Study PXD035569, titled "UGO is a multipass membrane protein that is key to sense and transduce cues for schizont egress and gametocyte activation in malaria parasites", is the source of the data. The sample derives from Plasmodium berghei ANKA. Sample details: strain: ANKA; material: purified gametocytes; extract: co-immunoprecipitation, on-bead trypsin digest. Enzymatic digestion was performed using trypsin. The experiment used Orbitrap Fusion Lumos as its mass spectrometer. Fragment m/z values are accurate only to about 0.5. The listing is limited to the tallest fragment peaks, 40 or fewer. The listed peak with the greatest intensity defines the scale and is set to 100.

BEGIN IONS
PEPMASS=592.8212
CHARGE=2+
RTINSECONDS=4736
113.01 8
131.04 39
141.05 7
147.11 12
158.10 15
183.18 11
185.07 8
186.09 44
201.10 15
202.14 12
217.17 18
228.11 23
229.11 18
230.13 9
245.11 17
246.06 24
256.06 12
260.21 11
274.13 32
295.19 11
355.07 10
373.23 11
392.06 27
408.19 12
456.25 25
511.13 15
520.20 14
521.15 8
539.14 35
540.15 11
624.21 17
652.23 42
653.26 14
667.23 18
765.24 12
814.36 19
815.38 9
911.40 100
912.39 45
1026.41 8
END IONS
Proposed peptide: (+57.02)-TDPFFFLIK - likely, 75%; else TD(+57.02)PFFFLIK - long shot, 10%
The peaks do not settle the modification site.
Measured neutral mass: 1183.628 Da
Interpreted peaks (best match):
- a(1), 131.04
- y(1), 147.11
- a(2), 246.06
- b(2)-H2O, 256.06
- y(2), 260.21
- b(2), 274.13
- y(3)-H2O, 355.07
- y(3), 373.23
- y(7) 2+, 456.25
- y(4), 520.20
- y(5), 667.23
- y(6), 814.36
- y(6) M+1, 815.38
- y(7), 911.40
- y(7) M+1, 912.39
- y(8), 1026.41